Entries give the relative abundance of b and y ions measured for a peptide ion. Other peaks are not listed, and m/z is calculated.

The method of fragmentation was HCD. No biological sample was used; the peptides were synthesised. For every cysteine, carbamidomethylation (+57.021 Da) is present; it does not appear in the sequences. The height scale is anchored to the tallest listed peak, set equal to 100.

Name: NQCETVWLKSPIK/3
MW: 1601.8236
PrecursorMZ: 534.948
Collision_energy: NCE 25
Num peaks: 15
147.1128 8 y(1)
243.1088 20 b(2)
343.2340 7 y(6)²⁺
357.2496 2 y(3)
403.1394 2 b(3)
436.2737 11 y(7)²⁺
444.2816 10 y(4)
485.8078 3 y(8)²⁺
572.3766 9 y(5)
600.8530 23 y(10)²⁺
680.8683 100 y(11)²⁺
685.4607 8 y(6)
744.8976 7 y(12)²⁺
871.5400 8 y(7)
970.6084 2 y(8)

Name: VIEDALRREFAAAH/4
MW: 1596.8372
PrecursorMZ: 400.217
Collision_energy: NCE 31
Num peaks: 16
156.0768 86 y(1)
213.1598 4 b(2)
227.1139 7 y(2)
298.1510 3 y(3)
369.1881 4 y(4)
381.2123 29 y(10)³⁺
401.2037 2 y(7)²⁺
419.5547 14 y(11)³⁺
457.2293 3 b(4)
462.5689 89 y(12)³⁺
500.2635 100 y(13)³⁺
516.2565 3 y(5)
571.3149 6 y(10)²⁺
628.8284 7 y(11)²⁺
650.8541 1 b(11)²⁺
693.3497 8 y(12)²⁺

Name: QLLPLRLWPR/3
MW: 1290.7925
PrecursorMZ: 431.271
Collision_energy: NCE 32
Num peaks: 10
175.1190 12 y(1)
242.1499 4 b(2)
272.1717 7 y(2)
364.2217 3 y(5)²⁺
420.7638 13 y(6)²⁺
458.2510 5 y(3)
469.2902 100 y(7)²⁺
525.8322 45 y(8)²⁺
571.3351 5 y(4)
582.3742 10 y(9)²⁺

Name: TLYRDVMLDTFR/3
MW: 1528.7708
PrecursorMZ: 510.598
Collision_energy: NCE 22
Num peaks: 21
175.1190 3 y(1)
215.1390 18 b(2)
322.1874 2 y(2)
325.1689 2 b(5)²⁺
326.1767 10 y(5)²⁺
374.7030 8 b(6)²⁺
391.6969 4 y(6)²⁺
423.2350 13 y(3)
440.2233 9 b(7)²⁺
496.7653 4 b(8)²⁺
538.2620 40 y(4)
554.2788 2 b(9)²⁺
576.7952 4 y(9)²⁺
649.3304 7 b(5)
651.3461 38 y(5)
658.3268 100 y(10)²⁺
714.8688 8 y(11)²⁺
748.3988 27 b(6)
782.3865 10 y(6)
879.4393 25 b(7)
881.4550 4 y(7)

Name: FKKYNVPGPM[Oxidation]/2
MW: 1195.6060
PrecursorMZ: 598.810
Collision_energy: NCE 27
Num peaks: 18
166.0532 7 y(1)
263.1060 29 y(2)
276.1707 9 b(2)
320.1275 12 y(3)
390.7238 1 b(6)²⁺
404.2656 2 b(3)
417.1802 100 y(4)
439.2502 1 b(7)²⁺
467.7609 2 b(8)²⁺
516.2487 7 y(5)
525.2761 4 y(9)²⁺
567.3289 12 b(4)
681.3719 5 b(5)
780.4403 50 b(6)
793.3549 1 y(7)
877.4930 5 b(7)
921.4499 13 y(8)
934.5145 14 b(8)

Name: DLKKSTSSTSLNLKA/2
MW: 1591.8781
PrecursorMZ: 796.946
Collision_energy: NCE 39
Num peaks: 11
218.1499 100 y(2)
229.1183 32 b(2)
331.2340 17 y(3)
357.2133 12 b(3)
445.2769 23 y(4)
485.3082 15 b(4)
572.3402 11 b(5)
645.3930 9 y(6)
920.5048 23 y(9)
1108.5845 9 y(11)
1236.6794 10 y(12)

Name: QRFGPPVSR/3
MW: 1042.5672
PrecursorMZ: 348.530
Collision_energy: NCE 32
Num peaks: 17
143.0871 1 b(2)²⁺
175.1190 17 y(1)
216.6213 1 b(3)²⁺
229.6397 3 y(4)²⁺
262.1510 16 y(2)
278.1661 3 y(5)²⁺
285.1670 9 b(2)
293.6584 8 b(5)²⁺
342.1848 1 b(6)²⁺
361.2194 20 y(3)
432.2354 4 b(3)
458.2722 100 y(4)
489.2568 79 b(4)
555.3250 3 y(5)
586.3096 2 b(5)
612.3464 2 y(6)
759.4148 2 y(7)

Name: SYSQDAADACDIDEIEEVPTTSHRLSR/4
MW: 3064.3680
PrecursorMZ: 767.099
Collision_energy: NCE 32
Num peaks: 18
175.1190 19 y(1)
251.1026 18 b(2)
338.1347 3 b(3)
352.1966 4 y(9)³⁺
479.2649 4 y(8)²⁺
527.7913 58 y(9)²⁺
577.3254 35 y(10)²⁺
581.2202 4 b(5)
641.8467 43 y(11)²⁺
706.3680 100 y(12)²⁺
743.3586 4 y(19)³⁺
762.9101 43 y(13)²⁺
827.4314 32 y(14)²⁺
838.3214 7 b(8)
884.9448 57 y(15)²⁺
941.4869 15 y(16)²⁺
999.0004 13 y(17)²⁺
1054.5752 6 y(9)